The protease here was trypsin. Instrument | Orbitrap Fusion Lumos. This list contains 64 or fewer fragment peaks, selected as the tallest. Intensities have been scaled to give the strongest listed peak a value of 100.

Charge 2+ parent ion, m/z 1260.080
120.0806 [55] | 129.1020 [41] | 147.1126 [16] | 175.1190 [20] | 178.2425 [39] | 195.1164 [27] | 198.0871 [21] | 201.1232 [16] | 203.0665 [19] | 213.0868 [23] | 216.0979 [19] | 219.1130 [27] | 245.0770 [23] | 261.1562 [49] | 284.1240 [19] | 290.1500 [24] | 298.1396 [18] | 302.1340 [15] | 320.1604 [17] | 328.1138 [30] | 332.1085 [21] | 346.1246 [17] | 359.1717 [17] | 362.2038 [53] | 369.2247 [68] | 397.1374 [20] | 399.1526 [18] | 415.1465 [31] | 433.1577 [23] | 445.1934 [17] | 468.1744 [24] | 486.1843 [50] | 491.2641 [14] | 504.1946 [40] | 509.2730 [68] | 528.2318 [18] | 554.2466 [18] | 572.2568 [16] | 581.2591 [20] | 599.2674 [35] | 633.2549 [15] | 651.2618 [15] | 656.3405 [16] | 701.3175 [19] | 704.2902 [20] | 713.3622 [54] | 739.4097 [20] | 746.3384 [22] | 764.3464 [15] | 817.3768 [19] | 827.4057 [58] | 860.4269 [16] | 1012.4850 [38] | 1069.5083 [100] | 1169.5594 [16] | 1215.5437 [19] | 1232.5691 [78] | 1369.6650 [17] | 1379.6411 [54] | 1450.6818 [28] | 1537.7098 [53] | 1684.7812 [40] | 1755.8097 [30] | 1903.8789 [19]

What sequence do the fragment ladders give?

With m/z 1260.080 and charge 2+, the precursor has a neutral mass of 2518.145 Da.

Reading from the C-terminal end, the y series starts at water plus a proton (19.018):
y1 147.1126: +128.0948 = K
y2 261.1562: +114.0436 = N
y3 362.2038: +101.0476 = T
y4 509.2730: +147.0692 = F
y5 656.3405: +147.0675 = F
y6 713.3622: +57.0217 = G
y7 827.4057: +114.0435 = N
y9 1012.4850: +185.0793 = tentatively A + N, or G + Q, order unknown
y10 1069.5083: +57.0233 = G
y11 1232.5691: +163.0608 = Y
y12 1379.6411: +147.0720 = F
y13 1450.6818: +71.0407 = A
y14 1537.7098: +87.0280 = S
y15 1684.7812: +147.0714 = F
y16 1755.8097: +71.0285 = A
From the final y ion to the whole peptide (MH+): 763.34 = an unread stretch

b ions read from the N-terminal end; the starting point is a proton (1.007):
b2 201.1232: +200.1159 = tentatively L/I + S, or T + V, order unknown
b4 445.1934: +244.0702 = tentatively D + E, or M(+15.99) + P, order unknown
b(n) 764.3464: +319.1530 = tentatively R + Y, order unknown

Combined: <200.1159><244.0702><319.1530>AFSAFYG<185.0793>NGFFTNK. These steps give only the mass of each gap.

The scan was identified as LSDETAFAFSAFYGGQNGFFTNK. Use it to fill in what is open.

LS weighs 200.116, for the gap of 200.1159.
DE weighs 244.070, for the gap of 244.0702.
TAF weighs 319.153, for the gap of 319.1530.
GQ weighs 185.080, for the gap of 185.0793.
Peptide mass: 2518.144 Da (calculated).

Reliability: almost certain
Annotated peaks:
120.0806,F immonium
129.1020,y1-H2O
147.1126,y1
198.0871,int(TN-H2O)
201.1232,b2
203.0665,int(SD)
216.0979,int(TN)
219.1130,int(AF)
245.0770,int(DE)
261.1562,y2
284.1240,int(ETA-H2O)
290.1500,int(AFA)
298.1396,b3-H2O
302.1340,int(ETA)
320.1604,int(TAF)
328.1138,int(DET-H2O)
332.1085,int(SDE)
346.1246,int(DET)
362.2038,y3
433.1577,int(SDET)
445.1934,b4
491.2641,y4-H2O
509.2730,y4
528.2318,b5-H2O
599.2674,b6-H2O
656.3405,y5
713.3622,y6
746.3384,b7-H2O
764.3464,b7
817.3768,b8-H2O
827.4057,y7
1012.4850,y9
1069.5083,y10
1215.5437,y11-NH3
1232.5691,y11
1379.6411,y12
1450.6818,y13
1537.7098,y14
1684.7812,y15
1755.8097,y16